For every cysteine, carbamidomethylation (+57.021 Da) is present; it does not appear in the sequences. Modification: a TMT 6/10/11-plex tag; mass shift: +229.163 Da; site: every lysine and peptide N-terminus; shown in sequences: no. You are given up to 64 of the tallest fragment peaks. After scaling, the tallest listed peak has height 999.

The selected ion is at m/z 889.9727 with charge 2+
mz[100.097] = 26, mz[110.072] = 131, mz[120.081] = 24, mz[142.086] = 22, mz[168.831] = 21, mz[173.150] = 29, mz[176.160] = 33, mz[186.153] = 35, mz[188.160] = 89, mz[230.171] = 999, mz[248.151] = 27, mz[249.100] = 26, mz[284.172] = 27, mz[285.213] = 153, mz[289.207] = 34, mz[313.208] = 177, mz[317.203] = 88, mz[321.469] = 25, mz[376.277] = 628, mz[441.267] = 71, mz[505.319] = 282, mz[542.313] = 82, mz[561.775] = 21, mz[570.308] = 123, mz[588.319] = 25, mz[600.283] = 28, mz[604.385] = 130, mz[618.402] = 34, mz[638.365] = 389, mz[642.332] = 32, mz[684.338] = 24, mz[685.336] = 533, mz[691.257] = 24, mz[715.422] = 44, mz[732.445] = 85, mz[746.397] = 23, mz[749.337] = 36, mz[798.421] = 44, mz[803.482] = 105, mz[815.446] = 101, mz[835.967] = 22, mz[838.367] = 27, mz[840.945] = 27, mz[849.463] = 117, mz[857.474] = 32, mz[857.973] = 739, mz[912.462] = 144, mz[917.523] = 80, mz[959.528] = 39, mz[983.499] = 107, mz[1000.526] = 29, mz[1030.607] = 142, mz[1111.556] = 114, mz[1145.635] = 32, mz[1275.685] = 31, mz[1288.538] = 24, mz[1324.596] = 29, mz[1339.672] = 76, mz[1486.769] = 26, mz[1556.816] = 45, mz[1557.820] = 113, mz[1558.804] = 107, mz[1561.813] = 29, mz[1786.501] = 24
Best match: M(ox)QEDLNAQVEK (firm)
Elemental formula: C69[13C]8H129N17[15N]2O26S
Monoisotopic mass: 1777.9286 Da
Precursor mass error: +1.3 ppm
Intensity explained: 65%
Bond coverage: 8 of 10
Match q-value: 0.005
Source protein: Selenoprotein S (Selenos, Q9BCZ4)
Location: 89-99
Organism: Mus musculus
Precursor neutral mass: 1777.931 Da
Labelled peaks: tag ion = 230.171; y1 = 376.277; b2-CH4SO = 441.267; y2 = 505.319; b3-CH4SO = 570.308; y3 = 604.385; b4-CH4SO = 685.336; y4-NH3 = 715.422; y4 = 732.445; b4 = 749.337; b5-CH4SO = 798.421; y5 = 803.482; precursor-CH4SO++ = 857.973; b6-CH4SO = 912.462; y6 = 917.523; b7-CH4SO = 983.499; y7 = 1030.607; b8-CH4SO = 1111.556; y8 = 1145.635; b10-CH4SO = 1339.672

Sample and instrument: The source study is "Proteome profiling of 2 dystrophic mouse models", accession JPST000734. The biological material was derived from Mus musculus. Sample details: strain: C57BL/6 background; material: tibialis anterior muscle; health: mixed: healthy and Duchenne muscular dystrophy models; time: 80 weeks of age; multiplexed genotypes: wild type, mdx, mdx52 (3 mice each); fraction: IEF fraction 27. Protease used: trypsin. MS instrument: Q Exactive | fragmentation: HCD.